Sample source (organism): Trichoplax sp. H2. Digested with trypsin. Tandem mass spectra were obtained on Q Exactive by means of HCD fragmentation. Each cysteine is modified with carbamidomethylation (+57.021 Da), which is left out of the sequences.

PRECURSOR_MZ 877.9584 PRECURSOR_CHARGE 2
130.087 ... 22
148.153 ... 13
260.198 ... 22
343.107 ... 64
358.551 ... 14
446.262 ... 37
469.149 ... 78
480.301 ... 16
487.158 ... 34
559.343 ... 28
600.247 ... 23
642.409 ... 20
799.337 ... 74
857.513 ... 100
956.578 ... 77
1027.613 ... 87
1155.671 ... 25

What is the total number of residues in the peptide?
The peptide is 17 residues long.

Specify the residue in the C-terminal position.
K = lysine.

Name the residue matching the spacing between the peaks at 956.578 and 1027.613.
The separation is 71.035, consistent with alanine (A) at residue mass 71.037.

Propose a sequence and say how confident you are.
  (pyro)-QCASGLQAVANIIGEIK (99%)

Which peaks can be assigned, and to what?
y(1)-NH3 130.087; y(2) 260.198; b(3) 343.107; y(4) 446.262; b(5)-H2O 469.149; b(5) 487.158; y(5) 559.343; b(6) 600.247; b(8) 799.337; y(8) 857.513; y(9) 956.578; y(10) 1027.613; y(11) 1155.671